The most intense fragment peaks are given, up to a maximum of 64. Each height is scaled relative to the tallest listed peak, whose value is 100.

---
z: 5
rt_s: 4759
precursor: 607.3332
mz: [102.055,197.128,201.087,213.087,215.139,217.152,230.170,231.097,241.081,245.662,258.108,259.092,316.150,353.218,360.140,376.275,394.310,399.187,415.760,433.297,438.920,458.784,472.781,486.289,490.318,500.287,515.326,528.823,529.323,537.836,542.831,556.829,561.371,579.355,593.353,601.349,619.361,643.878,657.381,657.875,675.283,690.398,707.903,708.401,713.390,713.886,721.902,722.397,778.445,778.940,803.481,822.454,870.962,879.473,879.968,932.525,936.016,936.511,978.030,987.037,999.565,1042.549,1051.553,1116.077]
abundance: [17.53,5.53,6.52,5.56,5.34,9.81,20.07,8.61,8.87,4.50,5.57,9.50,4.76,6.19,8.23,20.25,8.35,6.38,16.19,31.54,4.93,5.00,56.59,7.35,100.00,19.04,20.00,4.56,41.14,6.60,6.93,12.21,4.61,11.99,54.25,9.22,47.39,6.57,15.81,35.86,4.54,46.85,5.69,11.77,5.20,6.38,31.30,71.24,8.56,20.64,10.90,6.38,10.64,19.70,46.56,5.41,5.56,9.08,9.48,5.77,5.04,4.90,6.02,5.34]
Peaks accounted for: 376.275 = y(1) +K[+229.1629], 433.297 = y(2) +G, 217.152 = y(2) 2+, 490.318 = y(3) +G, 245.662 = y(3) 2+, 619.361 = y(4) +E, 690.398 = y(5) +A, 803.481 = y(6) +I, 415.760 = b(3) 2+ +[+229.1629]-ENK[+229.1629], 472.781 = b(4) 2+ +N, 529.323 = b(5) 2+ +L, 593.353 = b(6) 2+ +Q, 657.381 = b(7) 2+ +Q, 721.902 = b(8) 2+ +E, 778.445 = b(9) 2+ +I, 879.473 = b(11) 2+ +SD, 936.016 = b(12) 2+ +L, 601.349 = y(4)-H2O, 713.390 = b(8)-NH3 2+, 870.962 = b(11)-NH3 2+, 978.030 = b(13)-NH3 2+, 1042.549 = b(14)-NH3 2+, 197.128 = int LT-H2O, 201.087 = int AE, 213.087 = int TE-H2O, 215.139 = int LT, 231.097 = int TE, 258.108 = int QE, 316.150 = int ISD, 102.055 = E immonium, 230.170 = tag ion, 713.886 = b(8)-NH3 2+ isotope, 722.397 = b(8) 2+ isotope, 778.940 = b(9) 2+ isotope, 879.968 = b(11) 2+ isotope, 936.511 = b(12) 2+ isotope
Proposed sequence: [+229.1629]-ENK[+229.1629]NLQQEISDLTEQIAEGGK[+229.1629] selected as M+1, probability 25%; or [+229.1629]-ENK[+229.1629]NLQQEISDLTEQ[+0.9840]IAEGGK[+229.1629], probability 25%; or [+229.1629]-ENK[+229.1629]NLQQ[+0.9840]EISDLTEQIAEGGK[+229.1629], probability 25%
Neutral mass: 3031.630 Da (M+1 peak)

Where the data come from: The biological material was derived from Mus musculus. The sample: strain: C57BL/6J; material: quadriceps muscle; extract: TiO2 phosphopeptide enrichment (acetyl-lysine flow-through); sex: female; mixed groups: young, aged, aged + Corylin, pooled reference. Cleavage enzyme: trypsin. The mass spectrometer used for acquisition was Orbitrap Fusion Lumos.